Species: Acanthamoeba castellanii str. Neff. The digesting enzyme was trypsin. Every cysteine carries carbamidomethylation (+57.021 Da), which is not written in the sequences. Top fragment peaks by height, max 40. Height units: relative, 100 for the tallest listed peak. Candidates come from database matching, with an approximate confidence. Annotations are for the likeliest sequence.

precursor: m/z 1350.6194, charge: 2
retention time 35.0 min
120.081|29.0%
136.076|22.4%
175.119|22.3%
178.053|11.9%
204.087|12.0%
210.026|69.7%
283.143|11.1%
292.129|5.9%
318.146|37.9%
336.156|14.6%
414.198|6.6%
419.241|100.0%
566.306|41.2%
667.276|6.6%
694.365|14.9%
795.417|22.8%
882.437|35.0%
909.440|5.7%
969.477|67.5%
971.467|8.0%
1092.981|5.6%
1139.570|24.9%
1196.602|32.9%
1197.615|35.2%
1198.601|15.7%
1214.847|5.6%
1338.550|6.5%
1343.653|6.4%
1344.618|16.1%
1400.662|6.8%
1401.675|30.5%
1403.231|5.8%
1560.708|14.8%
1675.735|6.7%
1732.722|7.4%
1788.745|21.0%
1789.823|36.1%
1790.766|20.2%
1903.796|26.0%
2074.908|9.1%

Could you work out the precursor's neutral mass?
2699.224 Da [(m/z − 1.00728) × 2].

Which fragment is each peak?
175.119 y1 +R, 419.241 y3 +PF, 566.306 y4 +F, 694.365 y5 +Q, 795.417 y6 +T, 882.437 y7 +S, 969.477 y8 +S, 1139.570 y10 +GI, 1196.602 y11 +G, 1343.653 y12 +F, 1560.708 y14 +CG, 336.156 b3 +STF, 1092.981 y21-NH3++, 318.146 b3-H2O, 667.276 b6-NH3, 292.129 int. YQ, 414.198 int. QGID, 120.081 imm(F), 136.076 imm(Y), 1197.615 y11 isotope

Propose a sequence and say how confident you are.
STFYQGIDGGNCGFGGISSTQFPFR - good, 90%

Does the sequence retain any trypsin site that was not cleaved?
None present.